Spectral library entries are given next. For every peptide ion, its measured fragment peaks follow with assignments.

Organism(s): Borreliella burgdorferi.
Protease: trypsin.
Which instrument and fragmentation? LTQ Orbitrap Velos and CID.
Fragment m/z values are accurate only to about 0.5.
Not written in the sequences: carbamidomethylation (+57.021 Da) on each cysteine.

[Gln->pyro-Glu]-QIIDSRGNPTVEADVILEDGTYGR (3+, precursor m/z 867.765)
395.32 / 15 (y3), 415.29 / 12, 496.28 / 14 (y4), 535.28 / 14 (y5-H2O), 553.27 / 26 (y5),
573.72 / 6 (b11-H2O++), 613.35 / 6, 647.44 / 11 (b12++), 650.34 / 17 (y6-H2O), 668.35 / 40 (y6),
669.35 / 10 (y6 isotope), 683.07 / 10 (b13++), 731.56 / 6 (b14-H2O++), 740.26 / 26 (b14++), 740.95 / 14,
779.37 / 28 (y7-H2O), 780.57 / 13, 789.84 / 98 (b15++), 790.49 / 57, 797.40 / 68 (y7),
798.47 / 21 (y7 isotope), 837.67 / 9 (b16-H2O++), 846.34 / 99 (b16++), 847.11 / 100, 849.55 / 9,
850.45 / 8, 855.47 / 10, 856.13 / 49, 885.43 / 9, 892.48 / 25 (y8-H2O),
893.58 / 14 (y8-H2O isotope), 902.89 / 52 (b17++), 903.56 / 33, 910.43 / 44 (y8), 911.43 / 13 (y8 isotope),
967.32 / 19 (b18++), 968.02 / 18, 1005.47 / 14 (y9-H2O), 1006.48 / 6, 1023.45 / 23 (y9),
1024.60 / 14 (y9 isotope), 1053.74 / 24 (b20++), 1065.50 / 10 (b10), 1095.17 / 21 (b21-H2O++), 1103.90 / 23 (b21++),
1104.55 / 36, 1164.56 / 65 (b11), 1165.58 / 31 (b11 isotope), 1167.84 / 6, 1176.40 / 41,
1177.08 / 60, 1185.41 / 10 (b22++), 1186.13 / 10, 1205.39 / 9, 1213.97 / 13 (b23++),
1214.69 / 15, 1293.60 / 10 (b12), 1364.68 / 10 (b13), 1479.72 / 15 (b14), 1480.72 / 7 (b14 isotope),
1578.68 / 27 (b15), 1579.74 / 20 (b15 isotope), 1691.79 / 12 (b16), 1692.83 / 10 (b16 isotope)
ID confidence: 99%